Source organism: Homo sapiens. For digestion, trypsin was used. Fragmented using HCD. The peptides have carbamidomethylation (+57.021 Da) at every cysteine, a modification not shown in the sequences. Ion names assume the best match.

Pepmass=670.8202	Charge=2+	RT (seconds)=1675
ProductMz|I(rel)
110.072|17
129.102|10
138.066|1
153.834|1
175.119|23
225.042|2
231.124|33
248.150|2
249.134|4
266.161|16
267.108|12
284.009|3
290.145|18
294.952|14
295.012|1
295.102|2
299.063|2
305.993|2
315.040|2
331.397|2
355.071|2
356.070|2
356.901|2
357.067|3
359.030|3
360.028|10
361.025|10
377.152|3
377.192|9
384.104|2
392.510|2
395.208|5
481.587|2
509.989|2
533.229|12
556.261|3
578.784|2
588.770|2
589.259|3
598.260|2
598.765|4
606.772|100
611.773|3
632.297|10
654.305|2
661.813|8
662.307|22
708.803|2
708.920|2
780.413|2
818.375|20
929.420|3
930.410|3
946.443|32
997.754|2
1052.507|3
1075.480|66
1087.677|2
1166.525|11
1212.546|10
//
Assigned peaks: 175.119 y1, 290.145 y2, 533.229 y4, 632.297 y5, 818.375 y6, 946.443 y7, 1075.480 y8, 1212.546 y9, 606.772 y9++, 266.161 b2, 395.208 b3, 1166.525 b9, 929.420 y7-NH3, 598.260 y9-NH3++, 248.150 b2-H2O, 249.134 b2-NH3, 377.192 b3-H2O, 661.813 precursor-H2O++, 662.307 precursor-NH3++, 267.108 int(HE), 110.072 imm H, 598.765 y9-NH3++ isotope
Leading candidate: KHEQWVNEDR
Assignment confidence: high
Modified residues: none | Error: -0.8 ppm | Explained intensity: 73% | Bond coverage: 8 of 9 | Source protein: Mitotic checkpoint serine/threonine-protein kinase BUB1 (BUB1, O43683) | Location: 264-273 | Protein's organism: Homo sapiens | Observed mass: 1339.626 Da